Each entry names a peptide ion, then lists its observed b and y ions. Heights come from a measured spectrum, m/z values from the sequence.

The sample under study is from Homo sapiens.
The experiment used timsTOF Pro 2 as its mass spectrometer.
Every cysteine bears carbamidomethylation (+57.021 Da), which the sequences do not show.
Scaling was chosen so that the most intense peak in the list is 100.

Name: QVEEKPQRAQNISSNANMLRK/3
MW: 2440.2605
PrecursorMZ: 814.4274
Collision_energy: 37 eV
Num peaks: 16
228.13 32 b(2)
357.18 40 b(3)
498.27 31 b(8)²⁺
567.31 29 y(10)²⁺
688.36 23 y(12)²⁺
711.37 33 b(6)
711.38 30 b(12)²⁺
801.93 36 y(14)²⁺
839.43 32 b(7)
914.48 29 y(16)²⁺
995.53 29 b(8)
1020.53 23 y(9)
1043.05 100 y(18)²⁺
1107.57 35 y(19)²⁺
1133.61 20 y(10)
1421.75 11 b(12)

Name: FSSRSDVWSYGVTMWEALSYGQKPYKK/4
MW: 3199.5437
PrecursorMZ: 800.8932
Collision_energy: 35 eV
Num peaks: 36
390.19 50 b(7)²⁺
483.23 52 b(8)²⁺
526.74 60 b(9)²⁺
535.32 46 y(4)
565.27 20 b(5)
606.34 30 y(10)²⁺
608.28 26 b(10)²⁺
636.79 82 b(11)²⁺
641.86 52 y(11)²⁺
663.42 11 y(5)
680.30 34 b(6)
686.32 42 b(12)²⁺
706.38 24 y(12)²⁺
736.84 29 b(13)²⁺
779.37 58 b(7)
799.42 57 y(13)²⁺
802.36 9 b(14)²⁺
848.50 20 y(7)
864.94 50 y(14)²⁺
915.47 30 y(15)²⁺
959.93 42 b(16)²⁺
965.00 31 y(16)²⁺
965.45 20 b(8)
993.51 100 y(17)²⁺
1011.56 17 y(8)
1052.48 27 b(9)
1075.04 34 y(18)²⁺
1098.59 17 y(9)
1118.56 34 y(19)²⁺
1211.60 23 y(20)²⁺
1215.54 12 b(10)
1272.56 27 b(11)
1282.72 19 y(11)
1371.63 19 b(12)
1472.68 3 b(13)
1483.73 3 y(25)²⁺

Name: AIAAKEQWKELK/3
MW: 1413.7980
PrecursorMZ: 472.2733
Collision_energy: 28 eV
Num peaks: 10
260.20 65 y(2)
389.24 60 y(3)
517.33 76 y(4)
544.81 58 y(8)²⁺
580.33 100 y(9)²⁺
615.85 51 y(10)²⁺
703.41 40 y(5)
831.47 75 y(6)
960.51 37 y(7)
1088.61 68 y(8)

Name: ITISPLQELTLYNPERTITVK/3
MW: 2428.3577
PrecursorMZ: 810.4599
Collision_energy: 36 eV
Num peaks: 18
215.14 67 b(2)
328.22 53 b(3)
415.26 34 b(4)
512.31 23 b(5)
667.38 56 y(11)²⁺
774.44 48 y(13)²⁺
838.96 20 y(14)²⁺
882.49 21 b(8)
902.99 54 y(15)²⁺
943.56 33 y(8)
959.54 58 y(16)²⁺
995.58 35 b(9)
1008.06 100 y(17)²⁺
1051.58 90 y(18)²⁺
1092.60 25 b(19)²⁺
1096.62 32 b(10)
1108.12 52 y(19)²⁺
1158.64 57 y(20)²⁺

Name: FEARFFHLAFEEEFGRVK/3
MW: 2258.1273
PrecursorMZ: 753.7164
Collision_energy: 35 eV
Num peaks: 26
402.28 81 y(3)
459.30 47 y(4)
468.23 79 b(7)²⁺
524.77 95 b(8)²⁺
560.29 82 b(9)²⁺
570.79 37 y(9)²⁺
606.31 63 y(10)²⁺
606.37 100 y(5)
633.82 50 b(10)²⁺
651.32 60 b(5)
662.85 63 y(11)²⁺
698.35 47 b(11)²⁺
735.41 34 y(6)
762.87 63 b(12)²⁺
798.39 34 b(6)
827.39 40 b(13)²⁺
864.46 47 y(7)
935.45 34 b(7)
956.50 63 y(15)²⁺
993.50 52 y(8)
1007.48 61 b(16)²⁺
1056.54 62 y(17)²⁺
1057.02 68 b(17)²⁺
1119.57 14 b(9)
1140.57 25 y(9)
1211.61 59 y(10)

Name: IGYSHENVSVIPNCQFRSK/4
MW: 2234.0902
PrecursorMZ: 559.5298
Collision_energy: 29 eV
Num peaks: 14
421.21 57 b(4)
470.23 43 y(7)²⁺
518.75 66 y(8)²⁺
537.31 83 y(4)
543.76 43 b(10)²⁺
665.37 30 y(5)
668.35 64 y(11)²⁺
801.35 25 b(7)
825.40 75 y(6)
939.45 23 y(7)
987.45 39 b(9)
1036.50 100 y(8)
1086.52 42 b(10)
1149.58 31 y(9)

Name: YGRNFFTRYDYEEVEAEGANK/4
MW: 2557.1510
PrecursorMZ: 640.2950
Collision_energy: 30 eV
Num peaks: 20
259.63 25 y(5)²⁺
261.16 10 y(2)
332.19 11 y(3)
377.19 13 b(3)
389.21 42 y(4)
518.26 13 y(5)
538.25 24 y(10)²⁺
589.29 44 y(6)
603.30 14 b(9)²⁺
660.81 65 b(10)²⁺
718.34 90 y(7)
742.34 41 b(11)²⁺
806.86 39 b(12)²⁺
817.41 17 y(8)
871.38 100 b(13)²⁺
920.92 18 b(14)²⁺
946.45 8 y(9)
985.44 23 b(15)²⁺
1020.96 24 b(16)²⁺
1113.99 17 b(18)²⁺

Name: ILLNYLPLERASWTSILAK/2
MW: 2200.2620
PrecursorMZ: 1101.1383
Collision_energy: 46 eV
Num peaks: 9
444.32 100 y(4)
531.35 79 y(5)
617.37 38 b(5)
632.40 64 y(6)
730.45 74 b(6)
818.48 47 y(7)
827.50 88 b(7)
976.55 28 y(9)
1132.65 43 y(10)

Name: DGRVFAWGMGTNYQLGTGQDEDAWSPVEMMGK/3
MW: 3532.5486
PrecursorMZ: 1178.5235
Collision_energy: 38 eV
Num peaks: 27
329.16 39 b(3)
466.22 89 y(4)
595.26 46 y(5)
646.33 50 b(6)
728.33 98 b(13)²⁺
791.38 65 y(7)
792.36 74 b(14)²⁺
832.41 96 b(7)
848.90 77 b(15)²⁺
877.41 43 b(16)²⁺
878.41 59 y(8)
919.39 66 y(17)²⁺
927.93 68 b(17)²⁺
956.44 68 b(18)²⁺
975.93 38 y(18)²⁺
1020.47 38 b(9)
1064.49 45 y(9)
1077.99 56 b(20)²⁺
1142.51 100 b(21)²⁺
1178.51 96 y(21)²⁺
1178.54 84 b(11)
1235.54 62 b(23)²⁺
1328.58 93 b(24)²⁺
1372.10 37 b(25)²⁺
1470.16 52 b(27)²⁺
1494.62 37 y(13)
1583.71 8 b(14)

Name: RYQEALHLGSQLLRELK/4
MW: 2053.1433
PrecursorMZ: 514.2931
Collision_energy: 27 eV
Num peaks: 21
260.20 24 y(2)
448.23 20 b(3)
449.73 100 b(7)²⁺
522.31 33 y(9)²⁺
534.78 33 b(9)²⁺
545.34 26 y(4)
577.27 23 b(4)
578.30 29 b(10)²⁺
578.86 57 y(10)²⁺
642.33 38 b(11)²⁺
647.39 20 y(11)²⁺
648.31 20 b(5)
658.42 23 y(5)
698.87 29 b(12)²⁺
703.93 8 y(12)²⁺
739.45 24 y(13)²⁺
755.41 23 b(13)²⁺
761.39 45 b(6)
771.51 27 y(6)
898.45 31 b(7)
1156.70 3 y(10)

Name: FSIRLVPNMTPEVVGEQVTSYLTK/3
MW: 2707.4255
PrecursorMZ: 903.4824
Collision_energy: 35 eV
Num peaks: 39
248.16 44 y(2)
361.24 23 y(3)
464.27 34 b(8)²⁺
470.26 34 y(8)²⁺
504.29 19 b(4)
524.31 48 y(4)
529.79 28 b(9)²⁺
563.29 36 y(10)²⁺
580.32 84 b(10)²⁺
611.34 36 y(5)
612.83 34 y(11)²⁺
617.38 14 b(5)
662.36 31 y(12)²⁺
693.37 36 b(12)²⁺
712.39 48 y(6)
716.45 75 b(6)
742.90 70 b(13)²⁺
775.41 100 y(14)²⁺
792.43 57 b(14)²⁺
811.46 23 y(7)
820.95 39 b(15)²⁺
825.93 39 y(15)²⁺
885.47 40 b(16)²⁺
927.54 11 b(8)
939.51 45 y(8)
949.50 23 b(17)²⁺
997.00 43 y(18)²⁺
999.03 32 b(18)²⁺
1049.55 31 b(19)²⁺
1058.58 10 b(9)
1068.56 32 y(9)
1125.58 92 y(10)
1159.63 80 b(10)
1174.60 44 b(21)²⁺
1224.65 20 y(11)
1231.14 28 b(22)²⁺
1452.76 7 y(13)
1549.81 11 y(14)
1583.86 9 b(14)

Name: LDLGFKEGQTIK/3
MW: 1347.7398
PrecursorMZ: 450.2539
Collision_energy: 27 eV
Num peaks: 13
342.20 22 b(3)
361.24 31 y(3)
402.23 39 y(7)²⁺
504.28 86 y(9)²⁺
546.32 38 y(5)
560.82 100 y(10)²⁺
618.34 67 y(11)²⁺
675.37 72 y(6)
803.43 21 b(7)
803.46 26 y(7)
860.45 19 b(8)
950.53 17 y(8)
1007.55 37 y(9)

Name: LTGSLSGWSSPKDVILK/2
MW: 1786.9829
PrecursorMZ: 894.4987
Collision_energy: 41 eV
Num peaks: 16
359.19 100 b(4)
373.28 63 y(3)
472.28 73 b(5)
472.35 47 y(4)
559.31 70 b(6)
616.33 73 b(7)
802.41 53 b(8)
812.52 40 y(7)
899.56 37 y(8)
976.47 59 b(10)
986.59 44 y(9)
1172.67 42 y(10)
1229.69 78 y(11)
1316.72 37 y(12)
1415.72 49 b(14)
1429.80 16 y(13)

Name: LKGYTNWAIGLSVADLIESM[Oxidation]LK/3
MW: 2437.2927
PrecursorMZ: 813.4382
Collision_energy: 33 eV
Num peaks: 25
260.20 61 y(2)
407.23 47 y(3)
482.75 84 y(8)²⁺
494.26 58 y(4)
552.80 46 b(10)²⁺
609.34 67 b(11)²⁺
611.32 100 y(11)²⁺
623.31 31 y(5)
652.85 85 b(12)²⁺
667.87 45 y(12)²⁺
702.39 79 b(13)²⁺
736.39 27 y(6)
788.44 96 y(15)²⁺
849.48 59 y(7)
851.96 49 b(16)²⁺
863.44 24 b(7)
881.48 51 y(16)²⁺
934.48 54 b(8)
964.50 49 y(8)
1035.54 31 y(9)
1104.58 53 b(10)
1134.61 50 y(10)
1217.67 22 b(11)
1221.64 24 y(11)
1391.74 52 y(13)